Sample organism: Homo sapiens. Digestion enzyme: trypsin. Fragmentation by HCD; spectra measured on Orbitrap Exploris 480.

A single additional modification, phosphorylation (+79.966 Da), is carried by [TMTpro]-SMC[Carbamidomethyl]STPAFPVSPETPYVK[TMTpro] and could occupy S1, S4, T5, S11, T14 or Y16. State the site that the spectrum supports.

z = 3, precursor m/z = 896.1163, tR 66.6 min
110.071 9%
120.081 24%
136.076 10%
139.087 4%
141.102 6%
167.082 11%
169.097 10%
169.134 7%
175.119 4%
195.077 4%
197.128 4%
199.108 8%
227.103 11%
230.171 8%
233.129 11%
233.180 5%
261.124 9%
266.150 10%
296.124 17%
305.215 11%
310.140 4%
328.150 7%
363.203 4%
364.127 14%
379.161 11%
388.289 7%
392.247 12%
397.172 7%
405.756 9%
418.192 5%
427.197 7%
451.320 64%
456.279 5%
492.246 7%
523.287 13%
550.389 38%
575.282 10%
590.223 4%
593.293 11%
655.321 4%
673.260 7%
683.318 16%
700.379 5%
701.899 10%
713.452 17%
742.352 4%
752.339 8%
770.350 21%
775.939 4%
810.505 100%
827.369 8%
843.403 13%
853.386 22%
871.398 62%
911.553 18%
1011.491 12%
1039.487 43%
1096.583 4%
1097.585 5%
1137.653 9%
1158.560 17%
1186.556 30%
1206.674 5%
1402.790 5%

Assigned site S11: [TMTpro]-SMC[Carbamidomethyl]STPAFPVS[Phospho]PETPYVK[TMTpro]. The ions y5^2 at 456.279, y5 at 911.553 and y7 at 1137.653 fit S11 and not T14. The modification must be on S11, not on Y16, to fit y3 at 713.452, y4 at 810.505 and y5 at 911.553. There is a fit between b5 at 871.398, b7 at 1039.487 and b8 at 1186.556 and S11, and none between b5 at 871.398, b7 at 1039.487 and b8 at 1186.556 and T5.

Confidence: fairly confident
Matched peaks: 451.320 y1, 550.389 y2, 713.452 y3, 810.505 y4, 405.756 y4^2, 911.553 y5, 456.279 y5^2, 1137.653 y7, 392.247 b1, 523.287 b2, 683.318 b3, 770.350 b4, 871.398 b5, 1039.487 b7, 1186.556 b8, 1206.674 y8-98, 1402.790 y10-98, 701.899 y10-98^2, 752.339 b4-18, 853.386 b5-18, 655.321 a3, 742.352 a4, 843.403 a5, 1011.491 a7, 1158.560 a8, 141.102 int PA-28, 169.097 int PA, 169.134 int PV-28, 197.128 int PV, 199.108 int TP, 227.103 int PE, 233.129 int PY-28, 261.124 int PY, 310.140 int PET-18, 328.150 int PET, 364.127 int PVS[Phospho], 590.223 int PVS[Phospho]PE, 120.081 imm F, 136.076 imm Y, 305.215 whole tag